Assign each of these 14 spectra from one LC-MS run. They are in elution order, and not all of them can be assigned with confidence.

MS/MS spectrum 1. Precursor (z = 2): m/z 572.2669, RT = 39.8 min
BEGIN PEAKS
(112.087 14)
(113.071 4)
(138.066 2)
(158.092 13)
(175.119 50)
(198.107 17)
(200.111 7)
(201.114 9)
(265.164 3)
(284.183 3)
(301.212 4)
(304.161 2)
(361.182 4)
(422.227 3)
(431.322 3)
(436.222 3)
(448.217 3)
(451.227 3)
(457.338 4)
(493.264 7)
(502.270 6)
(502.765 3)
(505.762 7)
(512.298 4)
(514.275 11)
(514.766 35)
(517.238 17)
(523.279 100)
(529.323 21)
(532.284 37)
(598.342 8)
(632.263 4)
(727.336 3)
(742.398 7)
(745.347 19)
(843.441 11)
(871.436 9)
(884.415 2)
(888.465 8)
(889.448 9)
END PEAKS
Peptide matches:
- [iTRAQ4plex]-RLDS[Phospho]SGER: 95%
Precursor error: -0.9 ppm
Protein match: E3 ubiquitin-protein ligase HECTD1 (Hectd1, Q69ZR2)
Precursor neutral mass: 1142.519 Da
Labelled peaks: 112.09 immonium R-NH3, 158.09 y1-NH3, 175.12 y1, 301.21 b1, 304.16 y2, 361.18 y3, 436.22 b7-H3PO4^2+, 448.22 y4, 512.30 b3-NH3, 517.24 y5-H3PO4, 523.28 p-H3PO4^2+, 529.32 b3, 598.34 b4-H3PO4, 632.26 y6-H3PO4, 742.40 b6-H3PO4, 745.35 y7-H3PO4, 871.44 b7-H3PO4

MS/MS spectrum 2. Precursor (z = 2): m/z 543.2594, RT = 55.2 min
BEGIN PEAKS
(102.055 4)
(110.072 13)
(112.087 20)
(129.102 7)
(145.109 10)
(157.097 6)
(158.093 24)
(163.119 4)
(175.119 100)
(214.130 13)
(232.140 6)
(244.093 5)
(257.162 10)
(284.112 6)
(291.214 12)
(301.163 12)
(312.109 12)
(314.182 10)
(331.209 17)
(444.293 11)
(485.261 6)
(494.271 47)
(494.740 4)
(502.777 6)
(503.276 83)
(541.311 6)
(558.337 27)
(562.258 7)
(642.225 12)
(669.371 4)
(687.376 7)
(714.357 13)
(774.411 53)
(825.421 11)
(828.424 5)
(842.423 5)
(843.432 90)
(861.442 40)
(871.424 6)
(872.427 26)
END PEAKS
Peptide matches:
- [iTRAQ4plex]-S[Phospho]SENLGVR: 95%
- [iTRAQ4plex]-SS[Phospho]ENLGVR: 5%
The peaks do not settle the modification site.
Precursor error: +0.6 ppm
Protein match: Ninein-like protein (Ninl, Q6ZQ12)
Precursor neutral mass: 1084.504 Da
Labelled peaks (top candidate): 102.06 immonium E, 112.09 immonium R-NH3, 129.10 internal-GV-CO, 145.11 tag ion, 157.10 internal-GV, 158.09 y1-NH3, 175.12 y1, 244.09 internal-EN, 257.16 y2-NH3, 284.11 a1, 301.16 b2-H3PO4, 312.11 b1, 314.18 y3-NH3, 331.21 y3, 444.29 y4, 494.27 p-H3PO4^2+, 541.31 y5-NH3, 558.34 y5, 642.23 b4, 669.37 y6-H2O, 687.38 y6, 714.36 b6-H3PO4, 774.41 y7

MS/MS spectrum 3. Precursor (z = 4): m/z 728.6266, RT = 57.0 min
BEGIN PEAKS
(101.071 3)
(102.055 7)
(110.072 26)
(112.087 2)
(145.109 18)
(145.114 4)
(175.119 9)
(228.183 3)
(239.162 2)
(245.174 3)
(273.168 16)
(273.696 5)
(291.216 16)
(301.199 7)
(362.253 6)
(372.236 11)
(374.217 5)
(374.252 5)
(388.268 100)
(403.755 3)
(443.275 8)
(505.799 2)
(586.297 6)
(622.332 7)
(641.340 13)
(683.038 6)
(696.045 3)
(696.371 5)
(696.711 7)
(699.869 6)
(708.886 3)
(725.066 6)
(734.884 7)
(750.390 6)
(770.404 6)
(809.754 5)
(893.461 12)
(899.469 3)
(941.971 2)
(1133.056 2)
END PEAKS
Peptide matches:
- [iTRAQ4plex]-QVAES[Phospho]PK[iTRAQ4plex]NGSEAAHQYAK[iTRAQ4plex]DPK[iTRAQ4plex]: 95%
Precursor error: +1.7 ppm
Protein match: Zinc fingers and homeoboxes protein 2 (Zhx2, Q8C0C0)
Precursor neutral mass: 2910.477 Da
Labelled peaks: 101.07 immonium Q, 102.06 immonium E, 110.07 immonium H, 145.11 tag ion, 245.17 a1, 273.17 b1, 291.22 y1, 372.24 b2, 388.27 y2, 443.28 b3, 505.80 b7-H3PO4^2+, 622.33 internal-YAK[iTRAQ4plex]D, 641.34 b5-H3PO4, 708.89 y10^2+, 725.07 y16^3+, 734.88 b12-H3PO4^2+, 770.40 b13-H3PO4^2+, 893.46 y14-H2O^2+

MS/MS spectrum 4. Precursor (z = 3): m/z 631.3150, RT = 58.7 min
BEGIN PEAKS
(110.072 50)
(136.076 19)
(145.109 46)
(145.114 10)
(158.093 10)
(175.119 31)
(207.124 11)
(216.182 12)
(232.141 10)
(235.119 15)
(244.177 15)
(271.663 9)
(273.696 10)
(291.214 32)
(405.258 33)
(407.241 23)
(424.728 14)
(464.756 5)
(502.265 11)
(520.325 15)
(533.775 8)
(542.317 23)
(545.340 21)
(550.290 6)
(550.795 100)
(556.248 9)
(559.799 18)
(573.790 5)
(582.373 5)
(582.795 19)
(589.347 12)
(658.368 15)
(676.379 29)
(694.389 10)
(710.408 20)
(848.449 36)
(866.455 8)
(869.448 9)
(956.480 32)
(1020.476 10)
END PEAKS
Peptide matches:
- [iTRAQ4plex]-VYISSPHSS[Phospho]PAHNK[iTRAQ4plex]: 65%
- [iTRAQ4plex]-VYISSPHS[Phospho]SPAHNK[iTRAQ4plex]: 35%
The peaks do not settle the modification site.
Protein match: WD repeat-containing protein 11 (Wdr11, Q8K1X1)
Precursor neutral mass: 1890.923 Da
Labelled peaks (top candidate): 110.07 immonium H, 136.08 immonium Y, 145.11 tag ion, 207.12 internal-PH-CO, 216.18 a1, 235.12 internal-PH, 244.18 b1, 271.66 y3^2+, 291.21 y1, 405.26 y2, 407.24 b2, 464.76 b7^2+, 502.27 y8-H3PO4^2+, 520.33 b3, 542.32 y3, 550.80 y9-H3PO4^2+, 589.35 b4-H2O, 676.38 b5-H2O, 694.39 b5, 710.41 y5, 866.46 y7-H3PO4

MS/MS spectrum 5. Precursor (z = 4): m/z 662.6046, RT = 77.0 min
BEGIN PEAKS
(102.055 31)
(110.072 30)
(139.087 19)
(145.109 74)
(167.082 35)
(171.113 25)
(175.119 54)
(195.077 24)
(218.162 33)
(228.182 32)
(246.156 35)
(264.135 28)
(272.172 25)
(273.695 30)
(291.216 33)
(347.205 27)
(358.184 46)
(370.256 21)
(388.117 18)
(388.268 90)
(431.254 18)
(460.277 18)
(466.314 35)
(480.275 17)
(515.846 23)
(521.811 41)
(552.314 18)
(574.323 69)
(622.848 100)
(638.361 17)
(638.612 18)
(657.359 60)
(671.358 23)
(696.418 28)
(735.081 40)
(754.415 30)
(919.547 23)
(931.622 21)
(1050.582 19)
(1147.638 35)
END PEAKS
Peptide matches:
- [iTRAQ4plex]-TTPPTQK[iTRAQ4plex]PPS[Phospho]PPMSGK[iTRAQ4plex]GTLGR: 90%
Precursor error: -1.4 ppm
Protein match: Abl interactor 2 (Abi2, P62484)
Precursor neutral mass: 2646.389 Da
Labelled peaks: 145.11 tag ion, 171.11 internal-LG, 175.12 y1, 218.16 a1, 246.16 b1, 347.21 b2, 370.26 internal-K[iTRAQ4plex]P, 460.28 y8^2+, 521.81 b7^2+, 574.32 y10^2+, 622.85 y11^2+, 657.36 y12-H3PO4^2+, 696.42 internal-PPTQK[iTRAQ4plex], 754.42 y14-H3PO4^2+, 919.55 y8, 1050.58 y9, 1147.64 y10

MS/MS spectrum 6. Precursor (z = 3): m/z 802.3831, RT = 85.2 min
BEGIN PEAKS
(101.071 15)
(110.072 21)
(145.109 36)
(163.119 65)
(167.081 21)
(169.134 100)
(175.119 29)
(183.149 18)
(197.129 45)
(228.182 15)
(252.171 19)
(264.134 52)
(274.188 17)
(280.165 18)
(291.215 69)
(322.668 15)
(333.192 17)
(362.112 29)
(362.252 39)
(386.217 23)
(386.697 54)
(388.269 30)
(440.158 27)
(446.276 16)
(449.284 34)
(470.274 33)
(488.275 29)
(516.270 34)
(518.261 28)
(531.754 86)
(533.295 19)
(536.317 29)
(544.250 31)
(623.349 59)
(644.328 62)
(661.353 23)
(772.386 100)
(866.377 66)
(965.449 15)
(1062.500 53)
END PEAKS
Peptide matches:
- [iTRAQ4plex]-YAHQQPPS[Phospho]PLPVY[Phospho]SSSAK[iTRAQ4plex]: 90%
Precursor error: +6.9 ppm
Protein match: Paxillin (Pxn, Q8VI36)
Precursor neutral mass: 2404.127 Da
Labelled peaks: 101.07 immonium Q, 110.07 immonium H, 145.11 tag ion, 169.13 internal-PV-CO, 197.13 internal-PV, 274.19 y1-NH3, 291.22 y1, 322.67 b4^2+, 362.11 internal-PPS[Phospho], 362.25 y2, 386.70 b5^2+, 440.16 internal-PVY[Phospho], 449.28 y3, 488.28 a3, 516.27 b3, 518.26 b8-H3PO4^2+, 531.75 y8^2+, 536.32 y4, 623.35 y5, 644.33 b4, 772.39 b5, 866.38 y6, 965.45 y7, 1062.50 y8

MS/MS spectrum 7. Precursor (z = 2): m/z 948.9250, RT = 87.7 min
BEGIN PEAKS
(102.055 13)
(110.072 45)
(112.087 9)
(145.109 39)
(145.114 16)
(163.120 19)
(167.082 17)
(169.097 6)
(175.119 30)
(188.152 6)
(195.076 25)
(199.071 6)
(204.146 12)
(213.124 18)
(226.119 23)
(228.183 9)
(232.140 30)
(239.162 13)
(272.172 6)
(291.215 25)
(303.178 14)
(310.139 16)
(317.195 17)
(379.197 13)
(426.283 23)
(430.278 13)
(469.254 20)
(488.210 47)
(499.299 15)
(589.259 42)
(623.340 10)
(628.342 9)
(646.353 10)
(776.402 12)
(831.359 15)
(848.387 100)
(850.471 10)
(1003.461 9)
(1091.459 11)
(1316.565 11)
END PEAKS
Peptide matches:
- [iTRAQ4plex]-ATLSEPGEEPQHPS[Phospho]PP: 90%
Precursor error: -3.7 ppm
Protein match: Protein phosphatase 1 regulatory subunit 1B (Ppp1r1b, Q60829)
Precursor neutral mass: 1895.835 Da
Labelled peaks: 102.06 immonium E, 110.07 immonium H, 145.11 tag ion, 188.15 a1, 213.12 y2, 317.20 b2, 379.20 y4-H3PO4, 430.28 b3, 499.30 b4-H2O, 628.34 b5-H2O, 646.35 b5

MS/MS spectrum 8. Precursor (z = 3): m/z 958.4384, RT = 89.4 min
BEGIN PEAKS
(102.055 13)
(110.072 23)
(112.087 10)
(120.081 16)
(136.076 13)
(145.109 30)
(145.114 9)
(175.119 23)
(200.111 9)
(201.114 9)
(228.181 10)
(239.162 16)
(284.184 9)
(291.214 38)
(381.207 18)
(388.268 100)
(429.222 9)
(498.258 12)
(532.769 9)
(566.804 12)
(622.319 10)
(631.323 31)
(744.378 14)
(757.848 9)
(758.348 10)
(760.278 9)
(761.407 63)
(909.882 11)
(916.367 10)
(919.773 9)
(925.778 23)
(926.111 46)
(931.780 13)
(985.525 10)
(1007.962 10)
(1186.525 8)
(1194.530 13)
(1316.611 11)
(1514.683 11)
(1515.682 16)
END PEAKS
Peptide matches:
- [iTRAQ4plex]-RFPTDYASTSEDEFGSNRNS[Phospho]PK[iTRAQ4plex]: 75%
- [iTRAQ4plex]-RFPTDYASTSEDEFGS[Phospho]NRNSPK[iTRAQ4plex]: 15%
The peaks do not settle the modification site.
Protein match: Centrosomal protein of 170 kDa (Cep170, Q6A065)
Precursor neutral mass: 2872.293 Da
Labelled peaks (top candidate): 102.06 immonium E, 112.09 immonium R-NH3, 120.08 immonium F, 136.08 immonium Y, 145.11 tag ion, 291.21 y1, 381.21 b5^2+, 388.27 y2, 498.26 b7^2+, 532.77 b8-H2O^2+, 566.80 y9-H3PO4^2+, 631.32 y10-H3PO4^2+, 744.38 b5-NH3, 757.85 b12^2+, 758.35 b12^2+ M+1, 761.41 b5, 925.78 p-H3PO4^3+, 926.11 p-H3PO4^3+ M+1, 985.53 y8-H3PO4, 1007.96 y17-H3PO4^2+, 1194.53 b20-H3PO4^2+, 1514.68 b12, 1515.68 b12 M+1

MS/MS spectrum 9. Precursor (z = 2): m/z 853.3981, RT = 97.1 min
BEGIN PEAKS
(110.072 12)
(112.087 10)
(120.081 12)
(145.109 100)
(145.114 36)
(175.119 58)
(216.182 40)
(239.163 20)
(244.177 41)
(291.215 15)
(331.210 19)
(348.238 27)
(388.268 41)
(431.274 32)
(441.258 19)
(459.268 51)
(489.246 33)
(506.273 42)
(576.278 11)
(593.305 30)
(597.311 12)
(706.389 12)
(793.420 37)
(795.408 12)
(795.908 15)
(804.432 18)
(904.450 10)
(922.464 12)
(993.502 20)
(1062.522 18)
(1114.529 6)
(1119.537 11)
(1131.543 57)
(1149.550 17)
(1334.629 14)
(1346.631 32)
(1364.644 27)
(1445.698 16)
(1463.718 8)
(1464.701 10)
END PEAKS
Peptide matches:
- [iTRAQ4plex]-VSQSS[Phospho]AESLSPSFR: 90%
- [iTRAQ4plex]-VSQS[Phospho]SAESLSPSFR: 10%
The peaks do not settle the modification site.
Precursor error: -1.5 ppm
Protein match: Inactive tyrosine-protein kinase PRAG1 (Prag1, Q571I4)
Precursor neutral mass: 1704.782 Da
Labelled peaks (top candidate): 112.09 immonium R-NH3, 120.08 immonium F, 145.11 tag ion, 175.12 y1, 216.18 a1, 244.18 b1, 331.21 b2, 431.27 a3, 441.26 b3-H2O, 459.27 b3, 489.25 y4-NH3, 506.27 y4, 576.28 y5-NH3, 593.31 y5, 706.39 y6, 793.42 y7, 904.45 y8-H2O, 922.46 y8, 993.50 y9, 1062.52 y10-H3PO4, 1149.55 y11-H3PO4, 1364.64 y13-H3PO4

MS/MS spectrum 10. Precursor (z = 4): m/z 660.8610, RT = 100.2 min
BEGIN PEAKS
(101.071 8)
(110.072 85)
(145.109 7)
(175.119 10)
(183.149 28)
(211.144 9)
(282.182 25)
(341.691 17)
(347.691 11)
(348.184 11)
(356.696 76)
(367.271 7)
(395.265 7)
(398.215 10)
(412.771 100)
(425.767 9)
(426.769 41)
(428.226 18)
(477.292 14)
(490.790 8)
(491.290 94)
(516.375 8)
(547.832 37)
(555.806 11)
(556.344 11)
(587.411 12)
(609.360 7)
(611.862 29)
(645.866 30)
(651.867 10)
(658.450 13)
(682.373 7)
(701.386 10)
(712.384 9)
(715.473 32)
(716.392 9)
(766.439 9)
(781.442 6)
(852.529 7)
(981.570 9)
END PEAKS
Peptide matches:
- [iTRAQ4plex]-K[iTRAQ4plex]VAAGHELQPLAIVDQRPS[Phospho]SR: 55%
- [iTRAQ4plex]-K[iTRAQ4plex]VAAGHELQPLAIVDQRPSS[Phospho]R: 40%
The peaks do not settle the modification site.
Protein match: Gap junction alpha-1 protein (Gja1, P23242)
Precursor neutral mass: 2639.415 Da
Labelled peaks (top candidate): 101.07 immonium Q, 110.07 immonium H, 145.11 tag ion, 175.12 y1, 183.15 internal-PL-CO, 211.14 internal-PL, 282.18 internal-PLA, 356.70 y6-H3PO4^2+, 395.27 internal-PLAI, 426.77 b6^2+, 428.23 y4-H3PO4, 491.29 b7^2+, 516.38 b2, 547.83 b8^2+, 555.81 y10-H3PO4^2+, 587.41 b3, 609.36 internal-PLAIVD, 611.86 b9^2+, 658.45 b4, 712.38 y6-H3PO4, 715.47 b5, 781.44 y14-H3PO4^2+, 852.53 b6, 981.57 b7

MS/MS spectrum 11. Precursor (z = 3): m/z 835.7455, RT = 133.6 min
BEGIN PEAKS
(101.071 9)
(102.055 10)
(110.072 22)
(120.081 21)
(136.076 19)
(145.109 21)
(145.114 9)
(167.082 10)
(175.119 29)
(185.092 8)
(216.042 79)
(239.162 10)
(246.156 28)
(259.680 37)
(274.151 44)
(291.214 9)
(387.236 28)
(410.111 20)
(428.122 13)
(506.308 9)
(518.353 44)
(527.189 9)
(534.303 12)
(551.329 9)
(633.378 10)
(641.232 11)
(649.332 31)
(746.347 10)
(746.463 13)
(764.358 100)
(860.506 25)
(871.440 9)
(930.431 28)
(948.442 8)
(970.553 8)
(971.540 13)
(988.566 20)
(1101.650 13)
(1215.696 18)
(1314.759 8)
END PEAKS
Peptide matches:
- [iTRAQ4plex]-ELFDDPSY[Phospho]VNIQNLDK[iTRAQ4plex]AR: 65%
- [iTRAQ4plex]-ELFDDPS[Phospho]YVNIQNLDK[iTRAQ4plex]AR: 35%
The peaks do not settle the modification site.
Protein match: SHC-transforming protein 1 (Shc1, P98083)
Precursor neutral mass: 2504.215 Da
Labelled peaks (top candidate): 101.07 immonium Q, 102.06 immonium E, 120.08 immonium F, 136.08 immonium Y, 145.11 tag ion, 167.08 internal-PS-H2O, 175.12 y1, 185.09 internal-PS, 216.04 immonium Y(ph), 246.16 y2, 259.68 y3^2+, 274.15 b1, 387.24 b2, 410.11 internal-PSY[Phospho]-H2O, 428.12 internal-PSY[Phospho], 506.31 a3, 518.35 y3, 527.19 internal-PSY[Phospho]V, 534.30 b3, 551.33 y8^2+, 633.38 y4, 641.23 internal-PSY[Phospho]VN, 649.33 b4, 746.35 b5-H2O, 746.46 y5, 764.36 b5, 860.51 y6, 871.44 y13^2+, 930.43 b7-H2O, 948.44 b7, 970.55 y7-H2O, 971.54 y7-NH3, 988.57 y7, 1101.65 y8, 1215.70 y9, 1314.76 y10

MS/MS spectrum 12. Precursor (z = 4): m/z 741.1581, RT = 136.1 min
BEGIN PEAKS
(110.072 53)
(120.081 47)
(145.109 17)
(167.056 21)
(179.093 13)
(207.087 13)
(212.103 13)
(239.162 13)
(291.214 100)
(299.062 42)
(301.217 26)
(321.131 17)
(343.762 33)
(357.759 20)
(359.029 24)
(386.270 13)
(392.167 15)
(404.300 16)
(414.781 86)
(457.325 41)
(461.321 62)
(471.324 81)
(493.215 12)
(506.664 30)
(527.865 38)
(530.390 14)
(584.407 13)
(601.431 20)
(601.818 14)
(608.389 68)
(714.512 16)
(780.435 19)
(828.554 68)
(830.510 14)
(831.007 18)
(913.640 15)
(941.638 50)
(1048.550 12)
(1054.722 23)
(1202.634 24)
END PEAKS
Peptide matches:
- [iTRAQ4plex]-LK[iTRAQ4plex]ALEREIS[Phospho]GGAMAVVAVLLNS[Phospho]K[iTRAQ4plex]: 60%
- another sequence or form: 40%
Precursor neutral mass: 2960.603 Da
Labelled peaks: 145.11 tag ion, 291.21 y1, 301.22 b3^2+, 357.76 b4^2+, 530.39 b2, 601.43 b3, 714.51 b4

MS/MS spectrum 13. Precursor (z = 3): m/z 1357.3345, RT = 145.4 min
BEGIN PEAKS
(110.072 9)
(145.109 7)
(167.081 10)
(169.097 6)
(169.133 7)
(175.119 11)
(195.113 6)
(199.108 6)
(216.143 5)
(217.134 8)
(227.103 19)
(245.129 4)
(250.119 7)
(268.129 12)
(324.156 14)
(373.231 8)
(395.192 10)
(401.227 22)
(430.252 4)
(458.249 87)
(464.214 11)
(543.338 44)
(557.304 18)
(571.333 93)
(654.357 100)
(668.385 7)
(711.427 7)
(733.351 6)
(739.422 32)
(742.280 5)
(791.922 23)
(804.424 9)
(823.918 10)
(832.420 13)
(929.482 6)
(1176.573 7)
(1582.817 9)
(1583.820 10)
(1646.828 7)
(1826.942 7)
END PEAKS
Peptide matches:
- [iTRAQ4plex]-AGQGIPAPPEAS[Phospho]PTAVPEPSTPFPPVLASGM[Oxidation]SHPPPTSR: 50%
- [iTRAQ4plex]-AGQGIPAPPEASPTAVPEPST[Phospho]PFPPVLASGM[Oxidation]SHPPPTSR: 20%
- [iTRAQ4plex]-AGQGIPAPPEASPTAVPEPS[Phospho]TPFPPVLASGM[Oxidation]SHPPPTSR: 10%
- another sequence or form: 20%
The peaks do not settle the modification site.
Protein match: UV excision repair protein RAD23 homolog A (Rad23a, P54726)
Precursor neutral mass: 4068.982 Da
Labelled peaks (top candidate): 110.07 immonium H, 145.11 tag ion, 169.10 internal-PA, 175.12 y1, 195.11 internal-PP, 199.11 internal-PT, 216.14 b1, 217.13 internal-PF-CO, 227.10 internal-PE, 245.13 internal-PF, 324.16 internal-PPE, 373.23 a3, 395.19 internal-APPE, 401.23 b3, 430.25 a4, 458.25 b4, 543.34 a5, 557.30 y5, 571.33 b5, 654.36 y6, 668.39 b6, 711.43 a7, 739.42 b7, 791.92 y16-CH4SO^2+, 823.92 y16^2+, 1176.57 y12-CH4SO, 1646.83 y16

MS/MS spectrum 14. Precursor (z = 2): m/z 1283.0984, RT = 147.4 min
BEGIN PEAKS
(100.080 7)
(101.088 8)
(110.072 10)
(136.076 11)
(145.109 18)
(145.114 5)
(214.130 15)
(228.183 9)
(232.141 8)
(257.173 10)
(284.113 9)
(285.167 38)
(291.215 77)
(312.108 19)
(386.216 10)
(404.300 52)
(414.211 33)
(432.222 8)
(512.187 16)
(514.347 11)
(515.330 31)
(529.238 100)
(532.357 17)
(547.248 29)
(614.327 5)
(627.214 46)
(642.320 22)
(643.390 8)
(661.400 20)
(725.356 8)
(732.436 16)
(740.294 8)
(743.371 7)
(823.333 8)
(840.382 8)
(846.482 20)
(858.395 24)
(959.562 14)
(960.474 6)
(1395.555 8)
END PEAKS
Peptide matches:
- [iTRAQ4plex]-S[Phospho]AEDLTDGSYDDILNAEQLK[iTRAQ4plex]: 99%
Precursor error: +1.9 ppm
Protein match: Armadillo repeat-containing protein 10 (Armc10, Q9D0L7)
Precursor neutral mass: 2564.182 Da
Labelled peaks: 136.08 immonium Y, 145.11 tag ion, 284.11 a1, 285.17 b2-H3PO4, 291.22 y1, 312.11 b1, 404.30 y2, 414.21 b3-H3PO4, 512.19 b3, 514.35 y3-H2O, 515.33 y3-NH3, 529.24 b4-H3PO4, 532.36 y3, 627.21 b4, 642.32 b5-H3PO4, 643.39 y4-H2O, 661.40 y4, 732.44 y5, 740.29 b5, 743.37 b6-H3PO4, 823.33 b6-H2O, 846.48 y6, 858.40 b7-H3PO4, 959.56 y7, 1395.56 b12-H3PO4

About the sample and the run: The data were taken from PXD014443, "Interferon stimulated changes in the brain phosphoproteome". Taxon: Mus musculus. The study asks how type I interferon (IFN-α) changes protein phosphorylation in the brain. Primary mouse microglia and astrocytes were treated with IFN-α for 0, 5, 15 and 30 min, and cerebella of transgenic GIFN39 mice with brain-targeted IFN-α production were compared with wild-type mice. Conditions were multiplexed with isobaric labels, and peptides were split into phospho-enriched and non-phosphorylated populations with HILIC fractionation. enzyme=trypsin. Measurements were performed with Q Exactive as the instrument.